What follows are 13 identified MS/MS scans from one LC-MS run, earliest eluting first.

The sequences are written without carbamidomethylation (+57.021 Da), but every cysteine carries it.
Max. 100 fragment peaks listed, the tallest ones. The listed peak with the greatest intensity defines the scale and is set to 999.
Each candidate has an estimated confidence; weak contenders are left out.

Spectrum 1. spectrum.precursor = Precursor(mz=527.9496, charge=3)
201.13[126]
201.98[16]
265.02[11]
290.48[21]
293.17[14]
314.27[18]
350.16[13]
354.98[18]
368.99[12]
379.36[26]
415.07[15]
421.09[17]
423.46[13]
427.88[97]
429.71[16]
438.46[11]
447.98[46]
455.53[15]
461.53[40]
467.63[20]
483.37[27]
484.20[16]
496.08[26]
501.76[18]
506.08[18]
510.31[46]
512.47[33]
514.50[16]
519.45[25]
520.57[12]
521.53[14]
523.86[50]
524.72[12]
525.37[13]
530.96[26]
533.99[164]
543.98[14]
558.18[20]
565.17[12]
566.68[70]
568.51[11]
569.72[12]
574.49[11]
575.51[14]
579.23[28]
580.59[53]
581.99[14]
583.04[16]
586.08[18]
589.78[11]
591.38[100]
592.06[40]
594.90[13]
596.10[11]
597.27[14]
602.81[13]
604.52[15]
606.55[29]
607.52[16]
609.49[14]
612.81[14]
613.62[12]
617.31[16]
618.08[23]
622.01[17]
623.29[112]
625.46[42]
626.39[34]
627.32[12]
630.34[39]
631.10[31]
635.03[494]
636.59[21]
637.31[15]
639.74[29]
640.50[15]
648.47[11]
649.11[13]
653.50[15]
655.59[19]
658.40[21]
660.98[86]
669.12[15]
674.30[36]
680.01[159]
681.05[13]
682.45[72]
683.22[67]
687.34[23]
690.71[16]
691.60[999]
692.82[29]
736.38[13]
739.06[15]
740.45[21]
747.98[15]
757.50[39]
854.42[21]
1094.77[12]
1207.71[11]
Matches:
1) SILSDTAHPESLRR: 99%
Interpreted peaks:
y6: 757.50
y6 2+: 379.36
y7 2+: 447.98
y8 2+: 483.37
y9 2+: 533.99
y10 2+: 591.38
y11 2+: 635.03
y12 2+: 691.60
b2: 201.13
y6-NH3: 740.45

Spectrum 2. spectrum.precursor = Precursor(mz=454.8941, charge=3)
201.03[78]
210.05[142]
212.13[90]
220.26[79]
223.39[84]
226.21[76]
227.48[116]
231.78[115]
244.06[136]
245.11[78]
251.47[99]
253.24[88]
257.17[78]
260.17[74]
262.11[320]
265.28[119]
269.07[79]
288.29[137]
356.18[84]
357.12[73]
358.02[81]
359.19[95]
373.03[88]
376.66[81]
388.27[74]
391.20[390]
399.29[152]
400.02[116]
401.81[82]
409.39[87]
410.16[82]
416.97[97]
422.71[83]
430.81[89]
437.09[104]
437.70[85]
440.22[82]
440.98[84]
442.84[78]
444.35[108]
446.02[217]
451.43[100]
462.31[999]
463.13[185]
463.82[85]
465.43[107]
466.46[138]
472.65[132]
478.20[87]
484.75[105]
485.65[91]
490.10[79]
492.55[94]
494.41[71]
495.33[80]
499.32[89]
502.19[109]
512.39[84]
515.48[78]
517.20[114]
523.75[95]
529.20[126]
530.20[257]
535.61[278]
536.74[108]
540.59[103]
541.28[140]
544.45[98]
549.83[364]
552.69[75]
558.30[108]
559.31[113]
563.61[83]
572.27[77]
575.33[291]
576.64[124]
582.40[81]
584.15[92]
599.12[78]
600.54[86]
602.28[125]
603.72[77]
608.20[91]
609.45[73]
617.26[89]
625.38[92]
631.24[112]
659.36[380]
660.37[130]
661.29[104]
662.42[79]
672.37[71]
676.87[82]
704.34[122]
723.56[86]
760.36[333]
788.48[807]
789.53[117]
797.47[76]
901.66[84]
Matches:
1) IREMEELAESR: 99%
Interpreted peaks:
y2: 262.11
y3: 391.20
y4: 462.31
y5: 575.33
y5 2+: 288.29
y6: 704.34
y10 2+: 625.38
b3: 399.29
b4: 530.20
b5: 659.36
b6: 788.48
b7 2+: 451.43
y4 13C: 463.13
b5 13C: 660.37
b6 13C: 789.53

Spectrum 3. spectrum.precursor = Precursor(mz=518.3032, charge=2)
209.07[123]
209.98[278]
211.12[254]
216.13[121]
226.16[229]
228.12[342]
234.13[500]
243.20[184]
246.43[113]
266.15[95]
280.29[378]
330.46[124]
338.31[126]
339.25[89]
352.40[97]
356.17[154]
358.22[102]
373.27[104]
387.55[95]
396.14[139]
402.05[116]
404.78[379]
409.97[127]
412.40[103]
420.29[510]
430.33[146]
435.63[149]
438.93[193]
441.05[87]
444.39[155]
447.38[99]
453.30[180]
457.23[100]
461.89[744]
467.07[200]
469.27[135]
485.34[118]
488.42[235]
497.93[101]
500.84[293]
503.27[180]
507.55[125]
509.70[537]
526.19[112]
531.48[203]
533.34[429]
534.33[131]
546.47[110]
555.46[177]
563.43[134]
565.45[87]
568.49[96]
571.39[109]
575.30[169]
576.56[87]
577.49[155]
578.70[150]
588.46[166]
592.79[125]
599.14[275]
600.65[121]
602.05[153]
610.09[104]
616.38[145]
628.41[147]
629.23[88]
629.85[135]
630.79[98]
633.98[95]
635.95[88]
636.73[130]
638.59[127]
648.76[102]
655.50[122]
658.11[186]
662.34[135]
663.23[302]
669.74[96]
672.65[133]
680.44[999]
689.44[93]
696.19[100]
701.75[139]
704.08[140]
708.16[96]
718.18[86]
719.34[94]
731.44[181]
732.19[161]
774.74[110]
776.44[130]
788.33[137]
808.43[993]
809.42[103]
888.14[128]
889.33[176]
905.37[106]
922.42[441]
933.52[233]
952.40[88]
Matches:
1) LNKFIWSK: 99%
Interpreted peaks:
y2: 234.13
y3: 420.29
y4: 533.34
y5: 680.44
y6: 808.43
y6 2+: 404.78
y7: 922.42
y7 2+: 461.89
b2: 228.12
b3: 356.17
b4: 503.27
b5: 616.38
y2-H2O: 216.13
precursor-H2O 2+: 509.70
y4 13C: 534.33
y6 13C: 809.42

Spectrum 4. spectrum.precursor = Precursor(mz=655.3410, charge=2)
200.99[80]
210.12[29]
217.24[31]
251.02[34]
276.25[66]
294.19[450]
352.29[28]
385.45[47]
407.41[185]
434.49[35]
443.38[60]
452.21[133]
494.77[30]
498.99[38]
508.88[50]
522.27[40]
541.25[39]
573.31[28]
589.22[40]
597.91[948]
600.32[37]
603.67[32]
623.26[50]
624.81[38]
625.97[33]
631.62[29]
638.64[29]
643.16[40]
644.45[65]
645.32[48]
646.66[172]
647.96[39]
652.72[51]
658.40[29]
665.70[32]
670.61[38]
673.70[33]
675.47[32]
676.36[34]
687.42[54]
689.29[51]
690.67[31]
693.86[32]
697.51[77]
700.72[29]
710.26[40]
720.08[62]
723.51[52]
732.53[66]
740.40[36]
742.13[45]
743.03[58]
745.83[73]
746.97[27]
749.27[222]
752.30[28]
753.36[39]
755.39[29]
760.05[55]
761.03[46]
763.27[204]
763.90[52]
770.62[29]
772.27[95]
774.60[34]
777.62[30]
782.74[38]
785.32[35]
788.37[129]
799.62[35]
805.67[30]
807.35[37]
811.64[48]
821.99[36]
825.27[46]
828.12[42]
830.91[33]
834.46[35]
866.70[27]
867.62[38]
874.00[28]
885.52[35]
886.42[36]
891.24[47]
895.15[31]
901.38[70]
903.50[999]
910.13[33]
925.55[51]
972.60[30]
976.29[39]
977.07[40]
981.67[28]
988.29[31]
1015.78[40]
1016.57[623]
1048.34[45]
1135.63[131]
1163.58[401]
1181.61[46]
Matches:
1) DLRNTSTDLFK: 99%
Interpreted peaks:
y2: 294.19
y3: 407.41
y4: 522.27
y8: 925.55
y10 2+: 597.91
b5: 600.32
b6: 687.42
b7: 788.37
b8: 903.50
b8 2+: 452.21
b9: 1016.57
b10: 1163.58
y2-H2O: 276.25
b8-H2O: 885.52
b8-NH3: 886.42
a10: 1135.63
precursor-H2O 2+: 646.66

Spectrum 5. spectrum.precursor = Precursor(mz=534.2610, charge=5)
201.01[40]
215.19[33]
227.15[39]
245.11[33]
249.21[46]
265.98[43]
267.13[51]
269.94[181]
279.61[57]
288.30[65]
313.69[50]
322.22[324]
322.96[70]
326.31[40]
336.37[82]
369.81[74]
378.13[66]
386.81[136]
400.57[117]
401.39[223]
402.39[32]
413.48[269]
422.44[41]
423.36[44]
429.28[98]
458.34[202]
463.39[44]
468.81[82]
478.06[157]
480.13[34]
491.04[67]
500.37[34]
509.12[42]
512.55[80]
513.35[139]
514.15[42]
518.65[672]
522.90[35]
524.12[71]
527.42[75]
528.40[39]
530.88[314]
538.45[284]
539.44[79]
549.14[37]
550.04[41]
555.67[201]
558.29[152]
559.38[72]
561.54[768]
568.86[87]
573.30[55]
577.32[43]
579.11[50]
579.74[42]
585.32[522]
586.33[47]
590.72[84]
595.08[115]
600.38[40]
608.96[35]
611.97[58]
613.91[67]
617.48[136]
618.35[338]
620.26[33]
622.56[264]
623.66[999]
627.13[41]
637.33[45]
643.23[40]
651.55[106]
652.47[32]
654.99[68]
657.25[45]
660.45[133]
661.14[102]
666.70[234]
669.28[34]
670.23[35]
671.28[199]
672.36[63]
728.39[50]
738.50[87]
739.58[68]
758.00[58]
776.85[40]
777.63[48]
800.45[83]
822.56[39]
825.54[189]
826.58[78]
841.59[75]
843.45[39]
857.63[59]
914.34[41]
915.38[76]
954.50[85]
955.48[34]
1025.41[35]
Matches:
1) YQHELEDAEGRADQAESSLHLIR: 99%
Interpreted peaks:
y2: 288.30
y3: 401.39
y4: 538.45
y4 2+: 269.94
y5: 651.55
y6: 738.50
y7: 825.54
y7 2+: 413.48
y8: 954.50
y8 2+: 478.06
y9 2+: 513.35
y14 3+: 518.65
y15 3+: 561.54
y16 3+: 585.32
y17 3+: 623.66
y18 3+: 666.70
b3: 429.28
b4: 558.29
b5: 671.28
b5 2+: 336.37
b6: 800.45
b7: 915.38
b7 2+: 458.34
precursor-H2O 5+: 530.88
y3 13C: 402.39
y4 13C: 539.44
b4 13C: 559.38
y5 13C: 652.47
b5 13C: 672.36
y7 13C: 826.58
y8 13C: 955.48

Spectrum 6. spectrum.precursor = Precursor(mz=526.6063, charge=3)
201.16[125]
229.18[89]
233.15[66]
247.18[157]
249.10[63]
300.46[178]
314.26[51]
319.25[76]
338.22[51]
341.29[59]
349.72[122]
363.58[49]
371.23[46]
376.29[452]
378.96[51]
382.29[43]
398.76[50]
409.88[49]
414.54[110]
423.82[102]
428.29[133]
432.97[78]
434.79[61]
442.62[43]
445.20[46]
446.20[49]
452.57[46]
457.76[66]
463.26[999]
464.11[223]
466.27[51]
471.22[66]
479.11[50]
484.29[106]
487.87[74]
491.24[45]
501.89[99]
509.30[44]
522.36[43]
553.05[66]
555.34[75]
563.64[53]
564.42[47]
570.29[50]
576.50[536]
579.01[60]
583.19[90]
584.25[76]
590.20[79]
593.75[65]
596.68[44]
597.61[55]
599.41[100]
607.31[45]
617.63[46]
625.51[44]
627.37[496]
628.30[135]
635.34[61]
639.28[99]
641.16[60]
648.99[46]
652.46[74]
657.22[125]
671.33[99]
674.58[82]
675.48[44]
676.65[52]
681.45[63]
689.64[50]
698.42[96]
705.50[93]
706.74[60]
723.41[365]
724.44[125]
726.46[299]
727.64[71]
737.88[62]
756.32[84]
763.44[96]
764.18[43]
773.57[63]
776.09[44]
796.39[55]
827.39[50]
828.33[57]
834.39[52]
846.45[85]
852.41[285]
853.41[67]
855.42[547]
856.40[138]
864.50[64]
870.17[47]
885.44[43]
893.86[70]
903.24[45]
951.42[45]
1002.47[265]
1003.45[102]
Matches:
1) GGRAEGVVEFLSGGSR: 99%
Interpreted peaks:
y3: 319.25
y4: 376.29
y5: 463.26
y6: 576.50
y7: 723.41
y8: 852.41
y9: 951.42
b5: 471.22
b7: 627.37
b8: 726.46
b9: 855.42
b9 2+: 428.29
b10: 1002.47
b10 2+: 501.89
y7-H2O: 705.50
y5 13C: 464.11
b7 13C: 628.30
y7 13C: 724.44
b8 13C: 727.64
y8 13C: 853.41
b9 13C: 856.40
b10 13C: 1003.45

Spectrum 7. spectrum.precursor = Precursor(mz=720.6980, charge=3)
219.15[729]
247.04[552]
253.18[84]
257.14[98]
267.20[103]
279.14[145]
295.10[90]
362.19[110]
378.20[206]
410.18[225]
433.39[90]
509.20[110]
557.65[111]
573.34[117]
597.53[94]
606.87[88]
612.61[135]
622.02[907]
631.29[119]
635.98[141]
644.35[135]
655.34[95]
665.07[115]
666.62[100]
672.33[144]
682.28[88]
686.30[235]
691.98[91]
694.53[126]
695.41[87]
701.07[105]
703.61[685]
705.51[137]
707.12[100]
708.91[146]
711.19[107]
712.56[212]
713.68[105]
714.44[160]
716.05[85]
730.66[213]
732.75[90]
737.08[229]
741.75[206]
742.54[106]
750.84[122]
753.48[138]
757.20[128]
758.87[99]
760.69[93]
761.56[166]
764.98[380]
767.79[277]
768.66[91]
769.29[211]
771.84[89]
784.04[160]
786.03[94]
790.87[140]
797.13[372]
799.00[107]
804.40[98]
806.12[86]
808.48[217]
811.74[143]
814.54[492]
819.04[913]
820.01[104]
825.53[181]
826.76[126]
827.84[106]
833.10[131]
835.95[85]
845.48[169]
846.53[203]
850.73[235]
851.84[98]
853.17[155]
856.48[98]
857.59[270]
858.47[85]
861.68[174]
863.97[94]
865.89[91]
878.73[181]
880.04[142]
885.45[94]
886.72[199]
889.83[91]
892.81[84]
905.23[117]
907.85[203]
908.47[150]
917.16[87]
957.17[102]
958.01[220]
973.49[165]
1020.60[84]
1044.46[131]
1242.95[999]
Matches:
1) VFVDYMYPTAQDVTNIRK: 99%
Interpreted peaks:
y6: 730.66
y7: 845.48
y11: 1242.95
y11 2+: 622.02
y12 2+: 703.61
y13 2+: 769.29
y14 2+: 850.73
b2: 247.04
b12 2+: 716.05
a2: 219.15

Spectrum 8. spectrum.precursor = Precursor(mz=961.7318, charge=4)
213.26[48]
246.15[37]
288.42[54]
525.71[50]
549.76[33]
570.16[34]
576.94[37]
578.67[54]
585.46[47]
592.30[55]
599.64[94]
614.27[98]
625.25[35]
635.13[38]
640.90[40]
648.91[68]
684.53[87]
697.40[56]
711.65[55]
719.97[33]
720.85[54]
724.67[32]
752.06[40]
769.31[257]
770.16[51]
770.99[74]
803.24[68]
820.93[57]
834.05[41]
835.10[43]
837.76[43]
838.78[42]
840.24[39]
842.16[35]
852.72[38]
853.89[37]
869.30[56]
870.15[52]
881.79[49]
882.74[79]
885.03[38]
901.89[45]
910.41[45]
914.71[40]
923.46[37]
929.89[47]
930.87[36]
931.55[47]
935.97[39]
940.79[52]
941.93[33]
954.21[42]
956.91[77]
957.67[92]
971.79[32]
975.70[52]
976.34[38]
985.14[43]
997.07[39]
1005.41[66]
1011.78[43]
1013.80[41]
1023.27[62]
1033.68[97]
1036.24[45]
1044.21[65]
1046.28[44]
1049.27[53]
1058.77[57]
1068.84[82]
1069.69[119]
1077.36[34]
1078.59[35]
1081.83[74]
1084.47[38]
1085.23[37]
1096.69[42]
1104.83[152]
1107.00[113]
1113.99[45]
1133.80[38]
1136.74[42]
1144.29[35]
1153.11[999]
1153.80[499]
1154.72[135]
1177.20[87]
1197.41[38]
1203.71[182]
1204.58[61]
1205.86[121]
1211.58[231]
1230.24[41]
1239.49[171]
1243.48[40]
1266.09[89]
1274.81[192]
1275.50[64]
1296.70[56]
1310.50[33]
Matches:
1) VISGSQQHVNFVAATPAADNVAAFRDVPAEFSTAEAR: 99%
Interpreted peaks:
y2: 246.15
y8: 910.41
y10: 1078.59
y19 2+: 1033.68
y20 2+: 1068.84
y21 2+: 1104.83
y22 2+: 1153.11
y22 3+: 769.31
y23 2+: 1203.71
y24 2+: 1239.49
y25 2+: 1274.81
y35 3+: 1211.58
b2: 213.26
b11 2+: 599.64
b12: 1296.70
b13 2+: 684.53
y25-NH3 2+ or y25-H2O 2+: 1266.09
precursor-H2O 4+: 957.67

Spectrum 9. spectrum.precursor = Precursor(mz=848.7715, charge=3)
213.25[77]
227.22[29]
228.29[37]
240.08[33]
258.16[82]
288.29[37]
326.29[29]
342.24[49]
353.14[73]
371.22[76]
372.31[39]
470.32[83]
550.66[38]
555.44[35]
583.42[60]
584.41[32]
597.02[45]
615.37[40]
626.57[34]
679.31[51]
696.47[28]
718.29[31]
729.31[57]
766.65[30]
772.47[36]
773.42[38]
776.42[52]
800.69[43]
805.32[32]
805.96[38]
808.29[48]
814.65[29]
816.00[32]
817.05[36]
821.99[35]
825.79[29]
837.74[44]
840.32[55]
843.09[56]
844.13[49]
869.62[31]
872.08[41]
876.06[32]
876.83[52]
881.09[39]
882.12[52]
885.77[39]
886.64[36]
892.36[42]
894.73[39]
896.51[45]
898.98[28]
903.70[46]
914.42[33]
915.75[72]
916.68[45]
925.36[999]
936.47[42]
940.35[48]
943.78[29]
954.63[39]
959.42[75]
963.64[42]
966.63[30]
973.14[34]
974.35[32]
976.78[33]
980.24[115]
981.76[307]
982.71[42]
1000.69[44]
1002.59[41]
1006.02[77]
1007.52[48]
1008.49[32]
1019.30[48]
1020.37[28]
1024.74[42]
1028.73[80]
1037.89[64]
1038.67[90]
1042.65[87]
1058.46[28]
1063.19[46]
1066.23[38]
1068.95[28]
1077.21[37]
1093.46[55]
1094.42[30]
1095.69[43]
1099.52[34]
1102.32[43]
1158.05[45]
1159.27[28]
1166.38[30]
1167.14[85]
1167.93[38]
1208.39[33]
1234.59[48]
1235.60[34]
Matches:
1) LVEQLLPECLDGLQKEWGSTTK: 90%
Interpreted peaks:
y8: 936.47
y16 2+: 925.36
y17 2+: 981.76
b2: 213.25
b3: 342.24
b4: 470.32
b5: 583.42
b6: 696.47

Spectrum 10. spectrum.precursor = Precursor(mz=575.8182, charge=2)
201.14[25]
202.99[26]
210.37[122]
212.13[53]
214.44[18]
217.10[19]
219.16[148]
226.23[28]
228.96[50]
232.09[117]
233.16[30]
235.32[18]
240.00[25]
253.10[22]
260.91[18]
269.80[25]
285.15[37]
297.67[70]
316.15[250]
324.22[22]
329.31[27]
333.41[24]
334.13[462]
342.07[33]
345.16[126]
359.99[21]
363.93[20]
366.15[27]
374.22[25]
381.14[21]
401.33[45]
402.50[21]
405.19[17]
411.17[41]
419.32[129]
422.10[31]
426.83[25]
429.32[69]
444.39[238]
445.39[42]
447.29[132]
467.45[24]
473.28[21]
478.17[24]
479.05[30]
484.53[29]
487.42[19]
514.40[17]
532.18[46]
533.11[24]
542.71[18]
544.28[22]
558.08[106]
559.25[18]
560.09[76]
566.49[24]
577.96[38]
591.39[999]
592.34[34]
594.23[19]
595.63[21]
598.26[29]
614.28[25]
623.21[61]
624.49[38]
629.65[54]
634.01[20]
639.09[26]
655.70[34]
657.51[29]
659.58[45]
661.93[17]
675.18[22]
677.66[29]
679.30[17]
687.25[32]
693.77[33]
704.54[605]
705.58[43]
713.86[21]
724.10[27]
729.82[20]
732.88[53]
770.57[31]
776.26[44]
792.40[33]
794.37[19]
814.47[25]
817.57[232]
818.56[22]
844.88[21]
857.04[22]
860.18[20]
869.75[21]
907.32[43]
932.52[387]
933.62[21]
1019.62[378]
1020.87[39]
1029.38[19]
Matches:
1) MSDLLFVLGR: 99%
Interpreted peaks:
y2: 232.09
y3: 345.16
y4: 444.39
y5: 591.39
y6: 704.54
y7: 817.57
y8: 932.52
y9: 1019.62
b2: 219.16
b3: 334.13
b4: 447.29
b2-H2O: 201.14
b3-H2O: 316.15
b4-H2O: 429.32
a4: 419.32
y4 13C: 445.39
y5 13C: 592.34
y6 13C: 705.58
y7 13C: 818.56
y8 13C: 933.62

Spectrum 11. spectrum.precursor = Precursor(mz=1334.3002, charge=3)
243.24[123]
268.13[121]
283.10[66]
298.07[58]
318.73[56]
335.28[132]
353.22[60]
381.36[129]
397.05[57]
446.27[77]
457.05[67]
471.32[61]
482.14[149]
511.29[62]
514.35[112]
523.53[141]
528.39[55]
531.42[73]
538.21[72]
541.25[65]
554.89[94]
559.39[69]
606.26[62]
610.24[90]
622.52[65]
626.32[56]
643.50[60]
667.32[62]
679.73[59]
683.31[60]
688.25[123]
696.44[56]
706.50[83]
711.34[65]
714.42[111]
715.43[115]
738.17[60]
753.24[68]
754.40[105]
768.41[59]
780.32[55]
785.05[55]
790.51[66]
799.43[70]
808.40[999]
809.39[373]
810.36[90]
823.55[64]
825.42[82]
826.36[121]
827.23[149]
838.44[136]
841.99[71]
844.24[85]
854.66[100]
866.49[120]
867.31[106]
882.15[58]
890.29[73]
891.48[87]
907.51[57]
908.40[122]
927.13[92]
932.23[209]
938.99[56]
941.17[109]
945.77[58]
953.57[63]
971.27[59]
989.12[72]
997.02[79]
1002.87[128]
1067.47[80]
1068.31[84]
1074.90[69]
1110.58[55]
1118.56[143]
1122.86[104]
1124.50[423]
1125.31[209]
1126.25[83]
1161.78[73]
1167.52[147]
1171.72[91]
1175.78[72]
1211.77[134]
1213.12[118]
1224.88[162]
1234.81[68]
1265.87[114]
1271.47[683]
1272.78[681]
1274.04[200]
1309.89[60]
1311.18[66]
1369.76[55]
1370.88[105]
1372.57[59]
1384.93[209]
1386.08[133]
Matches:
1) ATGSEIFCPGKCASIQATLNQDPVAIFGCVPTQFCR: 99%
Interpreted peaks:
y2: 335.28
y3: 482.14
y4: 610.24
y5: 711.34
y6: 808.40
y7: 907.51
y8: 1067.47
y9: 1124.50
y10: 1271.47
y21 2+: 1211.77
b5: 446.27
b6: 559.39
b7: 706.50
b8: 866.49
b16 2+: 854.66
b19 2+: 997.02
b22 2+: 1175.78
b24 2+: 1274.04
b6-H2O: 541.25
b7-H2O: 688.25
y6 13C: 809.39
y9 13C: 1125.31

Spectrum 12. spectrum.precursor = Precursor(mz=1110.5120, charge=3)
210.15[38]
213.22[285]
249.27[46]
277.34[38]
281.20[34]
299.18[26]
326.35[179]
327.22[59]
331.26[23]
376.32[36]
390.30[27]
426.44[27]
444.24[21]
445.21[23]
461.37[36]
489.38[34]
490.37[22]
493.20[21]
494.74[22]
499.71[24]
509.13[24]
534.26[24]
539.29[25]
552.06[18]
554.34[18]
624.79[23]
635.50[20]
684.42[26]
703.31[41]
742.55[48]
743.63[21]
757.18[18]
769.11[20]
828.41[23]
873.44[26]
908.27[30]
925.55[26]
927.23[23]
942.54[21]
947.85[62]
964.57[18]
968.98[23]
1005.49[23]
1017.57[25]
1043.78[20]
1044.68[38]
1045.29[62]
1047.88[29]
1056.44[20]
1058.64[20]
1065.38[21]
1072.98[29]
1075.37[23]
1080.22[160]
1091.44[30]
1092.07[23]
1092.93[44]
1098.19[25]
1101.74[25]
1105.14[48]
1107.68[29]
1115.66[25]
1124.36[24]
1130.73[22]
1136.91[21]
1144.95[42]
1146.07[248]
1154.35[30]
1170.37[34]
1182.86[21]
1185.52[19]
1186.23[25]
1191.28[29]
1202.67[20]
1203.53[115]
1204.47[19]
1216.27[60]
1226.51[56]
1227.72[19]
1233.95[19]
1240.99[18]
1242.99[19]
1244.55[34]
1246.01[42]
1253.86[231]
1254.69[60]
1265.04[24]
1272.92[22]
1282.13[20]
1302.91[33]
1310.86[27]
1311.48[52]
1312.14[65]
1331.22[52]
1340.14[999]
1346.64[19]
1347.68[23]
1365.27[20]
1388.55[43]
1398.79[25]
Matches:
1) VLLYYGDTDMACNFMMGQQFSDQLGLRR: 99%
Interpreted peaks:
y2: 331.26
y3: 444.24
y6: 742.55
y11: 1347.68
y17 2+: 1044.68
y18 2+: 1080.22
y20 2+: 1203.53
y21 2+: 1253.86
b2: 213.22
b3: 326.35
b4: 489.38
b8: 925.55
y6 13C: 743.63

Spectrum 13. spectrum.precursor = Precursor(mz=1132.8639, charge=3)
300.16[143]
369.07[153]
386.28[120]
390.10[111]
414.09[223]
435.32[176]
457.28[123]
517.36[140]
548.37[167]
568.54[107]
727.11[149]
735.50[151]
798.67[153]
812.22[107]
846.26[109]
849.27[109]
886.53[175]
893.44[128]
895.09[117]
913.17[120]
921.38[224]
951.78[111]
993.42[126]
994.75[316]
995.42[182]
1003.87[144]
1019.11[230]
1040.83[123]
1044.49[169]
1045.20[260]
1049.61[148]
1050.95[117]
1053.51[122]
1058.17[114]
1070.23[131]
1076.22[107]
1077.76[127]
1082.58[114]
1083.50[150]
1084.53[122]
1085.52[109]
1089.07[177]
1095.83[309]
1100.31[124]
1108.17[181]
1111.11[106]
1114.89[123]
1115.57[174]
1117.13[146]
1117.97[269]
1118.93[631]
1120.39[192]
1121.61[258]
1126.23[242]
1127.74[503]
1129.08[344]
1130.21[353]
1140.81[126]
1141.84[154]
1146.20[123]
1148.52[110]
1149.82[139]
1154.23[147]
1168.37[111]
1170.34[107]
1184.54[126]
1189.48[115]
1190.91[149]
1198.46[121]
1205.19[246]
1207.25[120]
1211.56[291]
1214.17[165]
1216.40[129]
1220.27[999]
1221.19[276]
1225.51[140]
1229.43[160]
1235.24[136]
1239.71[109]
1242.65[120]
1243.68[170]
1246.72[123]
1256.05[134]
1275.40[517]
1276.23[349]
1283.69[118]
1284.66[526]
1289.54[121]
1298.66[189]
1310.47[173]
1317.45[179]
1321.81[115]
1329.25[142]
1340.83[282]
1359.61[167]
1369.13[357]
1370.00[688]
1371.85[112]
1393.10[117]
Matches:
1) LADNCSGLQGFFVFHSFGGGTGSGFTSLLMER: 99%
Interpreted peaks:
y3: 435.32
y4: 548.37
y7: 849.27
y9: 1053.51
y12: 1298.66
y19 2+: 994.75
y24 2+: 1283.69
b3: 300.16
b4: 414.09
b12: 1310.47
b22 2+: 1129.08

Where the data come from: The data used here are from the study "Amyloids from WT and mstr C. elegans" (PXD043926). The analysed material came from Caenorhabditis elegans. Digestion of the proteins employed trypsin. Instrument = Orbitrap Fusion Lumos; fragmentation = HCD. Low-resolution MS/MS; allow 0.5 m/z on fragment masses.